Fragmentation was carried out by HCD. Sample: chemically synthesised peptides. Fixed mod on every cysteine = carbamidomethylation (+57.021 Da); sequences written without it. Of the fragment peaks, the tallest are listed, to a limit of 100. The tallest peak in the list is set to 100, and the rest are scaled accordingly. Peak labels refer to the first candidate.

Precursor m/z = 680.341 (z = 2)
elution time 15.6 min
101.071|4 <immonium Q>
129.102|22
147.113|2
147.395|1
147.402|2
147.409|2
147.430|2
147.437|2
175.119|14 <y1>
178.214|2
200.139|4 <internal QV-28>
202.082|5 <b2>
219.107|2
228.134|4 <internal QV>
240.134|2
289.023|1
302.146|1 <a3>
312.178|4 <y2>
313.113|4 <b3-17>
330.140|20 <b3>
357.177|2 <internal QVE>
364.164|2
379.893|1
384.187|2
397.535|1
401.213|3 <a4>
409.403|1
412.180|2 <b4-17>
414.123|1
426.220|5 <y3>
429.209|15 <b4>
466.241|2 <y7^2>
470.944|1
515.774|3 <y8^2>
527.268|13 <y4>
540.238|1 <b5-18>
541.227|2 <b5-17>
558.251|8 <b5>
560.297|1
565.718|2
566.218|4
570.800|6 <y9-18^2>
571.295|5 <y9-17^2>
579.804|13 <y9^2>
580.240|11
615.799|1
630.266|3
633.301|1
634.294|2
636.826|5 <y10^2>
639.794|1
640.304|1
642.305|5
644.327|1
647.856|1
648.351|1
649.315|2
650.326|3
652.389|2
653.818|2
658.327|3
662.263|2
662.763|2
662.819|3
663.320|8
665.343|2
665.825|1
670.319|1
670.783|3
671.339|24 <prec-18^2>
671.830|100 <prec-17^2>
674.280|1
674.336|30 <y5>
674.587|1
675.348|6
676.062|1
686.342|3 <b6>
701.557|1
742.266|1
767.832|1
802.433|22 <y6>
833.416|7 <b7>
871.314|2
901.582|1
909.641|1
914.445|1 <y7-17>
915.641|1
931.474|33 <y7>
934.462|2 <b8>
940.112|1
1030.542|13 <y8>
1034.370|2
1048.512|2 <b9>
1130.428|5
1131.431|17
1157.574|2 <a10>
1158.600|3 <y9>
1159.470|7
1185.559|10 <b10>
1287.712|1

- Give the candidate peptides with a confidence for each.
    SNQVEKFTNHR (prob. 0.99)

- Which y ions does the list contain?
  y1, y2, y3, y4, y5, y6, y7, y8, y9 and y10.

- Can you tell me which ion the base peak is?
  The identity of the m/z 671.830 peak is prec-17^2: the whole peptide after loss of ammonia.

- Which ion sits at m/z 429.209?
  m/z 429.209 is due to b4, that is, the first 4 residues (SNQV), charge 1+.

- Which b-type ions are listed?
  b2, b3, b4, b5, b6, b7, b8, b9 and b10.